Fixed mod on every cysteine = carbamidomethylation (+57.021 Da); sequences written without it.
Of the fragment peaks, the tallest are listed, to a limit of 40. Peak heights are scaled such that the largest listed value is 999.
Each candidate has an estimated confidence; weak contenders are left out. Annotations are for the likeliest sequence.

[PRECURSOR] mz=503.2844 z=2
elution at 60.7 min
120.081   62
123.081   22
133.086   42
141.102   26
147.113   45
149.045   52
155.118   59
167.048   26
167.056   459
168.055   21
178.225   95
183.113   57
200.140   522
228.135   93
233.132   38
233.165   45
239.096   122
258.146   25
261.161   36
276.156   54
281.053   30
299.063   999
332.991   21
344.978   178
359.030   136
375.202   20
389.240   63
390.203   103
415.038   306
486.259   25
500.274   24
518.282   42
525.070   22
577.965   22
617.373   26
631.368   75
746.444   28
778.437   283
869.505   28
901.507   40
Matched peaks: 120.081 -> imm F, 147.113 -> y1+, 200.140 -> a2+, 228.135 -> b2+, 258.146 -> y2-H2O+, 276.156 -> y2+, 375.202 -> b3+, 389.240 -> y3+, 390.203 -> internal FLE, 500.274 -> y4-H2O+, 518.282 -> y4+, 631.368 -> y5+, 778.437 -> y6+
Call: NIFLEIEK
Posterior probability: 99%
PTMs: none
Calculated mass: 1004.5542 Da
Bond coverage: 6 of 7
Stretches of unproven order: N1-I2

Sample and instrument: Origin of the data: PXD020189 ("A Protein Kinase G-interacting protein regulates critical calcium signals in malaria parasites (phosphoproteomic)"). Sample species: Plasmodium berghei ANKA. Proteolysis: trypsin. Analysis was carried out on Orbitrap Fusion Lumos.